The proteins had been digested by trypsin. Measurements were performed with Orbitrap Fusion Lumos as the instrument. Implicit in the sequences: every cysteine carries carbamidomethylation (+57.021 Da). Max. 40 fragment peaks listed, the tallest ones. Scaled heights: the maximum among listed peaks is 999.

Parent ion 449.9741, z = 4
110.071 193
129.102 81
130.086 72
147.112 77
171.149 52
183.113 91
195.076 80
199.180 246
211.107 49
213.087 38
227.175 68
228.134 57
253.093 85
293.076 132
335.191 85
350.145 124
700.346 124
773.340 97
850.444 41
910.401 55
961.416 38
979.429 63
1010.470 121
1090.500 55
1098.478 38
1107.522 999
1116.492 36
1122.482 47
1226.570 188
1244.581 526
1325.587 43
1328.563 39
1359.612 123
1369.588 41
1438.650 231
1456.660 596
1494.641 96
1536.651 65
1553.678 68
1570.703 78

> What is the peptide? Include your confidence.
ILNPDHPCFRPDSTK - firm

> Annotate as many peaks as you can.
147.11 = y1 +K, 335.19 = y3 +ST, 850.44 = y7, 1010.47 = y8 +C, 1107.52 = y9 +P, 1244.58 = y10 +H, 1359.61 = y11 +D, 1456.66 = y12 +P, 1570.70 = y13 +N, 227.18 = b2 +IL, 129.10 = y1-H2O, 130.09 = y1-NH3, 1090.50 = y9-NH3, 1226.57 = y10-H2O, 1438.65 = y12-H2O, 1553.68 = y13-NH3, 199.18 = a2, 213.09 = int(PD), 228.13 = int(LN), 253.09 = int(DH), 350.15 = int(PDH), 773.34 = int(PCFRPD), 110.07 = imm. H

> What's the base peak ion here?
You are looking at y9 at m/z 1107.522, which corresponds to the last 9 residues (PCFRPDSTK), charge 1+.